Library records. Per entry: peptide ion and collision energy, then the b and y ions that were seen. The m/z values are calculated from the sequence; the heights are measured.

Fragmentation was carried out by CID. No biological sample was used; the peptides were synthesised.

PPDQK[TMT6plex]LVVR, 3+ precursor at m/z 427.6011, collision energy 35
175.119; I=30 "y1"
274.187; I=10 "y2"
310.140; I=30 "b3"
373.256; I=20 "y3"
398.232; I=40 "b5++"
454.774; I=30 "b6++"
486.340; I=210 "y4"
504.308; I=60 "b7++"
543.845; I=180 "y7++"
553.842; I=70 "b8++"
592.372; I=999 "y8++"

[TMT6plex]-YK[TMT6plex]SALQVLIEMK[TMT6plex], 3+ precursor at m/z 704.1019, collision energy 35
375.225; I=20 "y4++"
376.276; I=120 "y1"
419.265; I=10 "b3++"
454.784; I=70 "b4++"
507.316; I=240 "y2"
511.326; I=90 "b5++"
575.355; I=579 "b6++"
624.889; I=669 "b7++"
636.359; I=340 "y3"
637.391; I=80 "y9++"
681.431; I=999 "b8++"
737.974; I=370 "b9++"
749.443; I=340 "y4"
750.491; I=100 "b2"
802.495; I=420 "b10++"
859.536; I=20 "y11++"
862.527; I=240 "y5"
868.015; I=40 "b11++"
961.595; I=70 "y6"
1021.645; I=20 "b5"
1089.654; I=30 "y7"
1149.703; I=30 "b6"
1202.738; I=10 "y8"
1248.772; I=20 "b7"
1361.856; I=10 "b8"

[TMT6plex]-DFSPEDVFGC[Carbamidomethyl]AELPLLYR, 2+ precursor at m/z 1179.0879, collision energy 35
345.197; I=70 "b1"
451.266; I=20 "y3"
492.266; I=120 "b2"
579.298; I=270 "b3"
661.403; I=220 "y5"
676.350; I=10 "b4"
774.487; I=280 "y6"
776.895; I=10 "y13++"
805.393; I=130 "b5"
903.530; I=80 "y7"
920.420; I=999 "b6"
974.567; I=100 "y8"
1019.488; I=230 "b7"
1134.598; I=80 "y9"
1166.557; I=40 "b8"
1191.619; I=250 "y10"
1223.578; I=60 "b9"
1338.688; I=330 "y11"
1383.609; I=60 "b10"
1437.756; I=839 "y12"
1454.646; I=50 "b11"
1552.783; I=150 "y13"
1583.689; I=220 "b12"
1681.825; I=30 "y14"
1696.773; I=190 "b13"
1778.878; I=340 "y15"
1865.910; I=110 "y16"
1906.909; I=20 "b15"

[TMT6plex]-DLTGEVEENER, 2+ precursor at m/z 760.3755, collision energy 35
304.162; I=50 "y2"
338.648; I=30 "y5++"
345.197; I=799 "b1"
418.204; I=450 "y3"
452.704; I=20 "y7++"
458.281; I=380 "b2"
531.739; I=70 "y9++"
547.247; I=759 "y4"
559.329; I=400 "b3"
588.281; I=20 "y10++"
616.350; I=190 "b4"
676.290; I=180 "y5"
745.393; I=889 "b5"
775.358; I=569 "y6"
844.461; I=639 "b6"
904.401; I=110 "y7"
961.422; I=559 "y8"
973.504; I=999 "b7"
1062.470; I=659 "y9"
1102.547; I=629 "b8"
1175.554; I=669 "y10"
1216.589; I=170 "b9"
1345.632; I=450 "b10"

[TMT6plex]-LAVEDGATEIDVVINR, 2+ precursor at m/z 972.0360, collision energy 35
343.254; I=170 "b1"
402.246; I=60 "y3"
414.291; I=240 "b2"
501.314; I=80 "y4"
513.360; I=210 "b3"
600.383; I=579 "y5"
642.402; I=210 "b4"
715.410; I=100 "y6"
715.860; I=40 "y13++"
757.429; I=999 "b5"
800.912; I=20 "y15++"
814.451; I=90 "b6"
828.494; I=180 "y7"
885.488; I=180 "b7"
957.536; I=110 "y8"
986.536; I=70 "b8"
1058.584; I=130 "y9"
1115.578; I=190 "b9"
1129.621; I=60 "y10"
1186.643; I=969 "y11"
1228.662; I=90 "b10"
1301.670; I=190 "y12"
1343.689; I=519 "b11"
1430.712; I=220 "y13"
1442.758; I=130 "b12"
1529.781; I=140 "y14"
1541.826; I=100 "b13"
1600.818; I=200 "y15"
1654.910; I=40 "b14"
1768.953; I=50 "b15"

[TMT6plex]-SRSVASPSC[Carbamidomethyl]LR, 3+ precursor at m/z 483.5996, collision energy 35
175.119; I=200 "y1"
237.155; I=260 "b2++"
280.671; I=160 "b3++"
288.203; I=60 "y2"
316.663; I=310 "y5++"
317.202; I=120 "b1"
330.206; I=70 "b4++"
360.179; I=70 "y6++"
365.724; I=250 "b5++"
395.697; I=140 "y7++"
409.240; I=370 "b6++"
445.232; I=30 "y8++"
448.234; I=150 "y3"
457.766; I=100 "b7++"
473.303; I=270 "b2"
501.283; I=210 "b8++"
535.266; I=470 "y4"
560.335; I=50 "b3"
581.298; I=999 "b9++"
632.318; I=699 "y5"
637.840; I=480 "b10++"
659.404; I=30 "b4"
719.350; I=290 "y6"
730.441; I=40 "b5"
790.388; I=150 "y7"
817.473; I=30 "b6"
889.456; I=80 "y8"
976.488; I=60 "y9"

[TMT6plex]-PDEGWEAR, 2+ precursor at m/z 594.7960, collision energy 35
175.119; I=80 "y1"
246.156; I=539 "y2"
375.199; I=20 "y3"
431.688; I=10 "y7++"
442.250; I=739 "b2"
561.278; I=30 "y4"
571.292; I=210 "b3"
618.299; I=220 "y5"
628.314; I=90 "b4"
747.342; I=669 "y6"
814.393; I=200 "b5"
862.369; I=30 "y7"
943.436; I=999 "b6"
1014.473; I=300 "b7"

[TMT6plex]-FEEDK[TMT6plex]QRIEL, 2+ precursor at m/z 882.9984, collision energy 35
377.239; I=60 "b1"
506.281; I=120 "b2"
508.327; I=250 "y6++"
530.330; I=40 "y4"
554.308; I=10 "b5++"
565.840; I=70 "y7++"
618.337; I=40 "b6++"
630.361; I=90 "y8++"
635.324; I=140 "b3"
658.388; I=30 "y5"
694.883; I=20 "y9++"
696.388; I=290 "b7++"
750.351; I=969 "b4"
752.930; I=160 "b8++"
817.451; I=999 "b9++"
1015.646; I=859 "y6"
1107.609; I=30 "b5"
1130.673; I=140 "y7"
1235.667; I=30 "b6"
1259.716; I=110 "y8"
1388.758; I=70 "y9"